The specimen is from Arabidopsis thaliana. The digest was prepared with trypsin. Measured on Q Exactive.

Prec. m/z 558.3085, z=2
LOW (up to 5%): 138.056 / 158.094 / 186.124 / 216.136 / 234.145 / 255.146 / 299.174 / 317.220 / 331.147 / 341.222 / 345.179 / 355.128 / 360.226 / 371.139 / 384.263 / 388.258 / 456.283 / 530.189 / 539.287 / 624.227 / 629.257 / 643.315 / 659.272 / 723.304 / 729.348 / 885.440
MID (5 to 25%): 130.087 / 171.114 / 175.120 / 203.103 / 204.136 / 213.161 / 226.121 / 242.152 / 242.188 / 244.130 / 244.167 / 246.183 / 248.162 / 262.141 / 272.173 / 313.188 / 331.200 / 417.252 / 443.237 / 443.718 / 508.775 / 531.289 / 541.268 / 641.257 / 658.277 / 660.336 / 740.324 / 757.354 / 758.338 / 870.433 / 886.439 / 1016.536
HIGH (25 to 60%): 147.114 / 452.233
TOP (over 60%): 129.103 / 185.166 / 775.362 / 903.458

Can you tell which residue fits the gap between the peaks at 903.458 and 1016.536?
Difference 113.078, in line with leucine or isoleucine (L/I) (residue mass 113.084).

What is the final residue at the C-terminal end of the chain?
K, that is, lysine.

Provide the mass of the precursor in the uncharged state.
Applying (m/z − 1.00728) × 2 yields 1114.602 Da.

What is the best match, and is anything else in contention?
VIKDENGNVK
Chance of being right: 99%

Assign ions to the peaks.
* 129.103 = y1-H2O
* 130.087 = y1-NH3
* 147.114 = y1
* 185.166 = a2
* 213.161 = b2
* 216.136 = int. KD-CO
* 242.188 = int. IK
* 244.130 = int. KD
* 246.183 = y2
* 360.226 = y3
* 417.252 = y4
* 443.718 = y8-NH3^2
* 452.233 = y8^2
* 456.283 = b4
* 508.775 = y9^2
* 531.289 = y5
* 643.315 = y6-NH3
* 660.336 = y6
* 757.354 = y7-H2O
* 758.338 = y7-NH3
* 775.362 = y7
* 870.433 = b8
* 885.440 = y8-H2O
* 886.439 = y8-NH3
* 903.458 = y8
* 1016.536 = y9

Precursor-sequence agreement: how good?
The theoretical value, m/z 558.3064, yields a relative error of +3.8 ppm.

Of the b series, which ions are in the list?
b2, b4 and b8.

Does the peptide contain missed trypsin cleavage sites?
1 altogether: after K3.

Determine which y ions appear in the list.
y1, y2, y3, y4, y5, y6, y7, y8 and y9.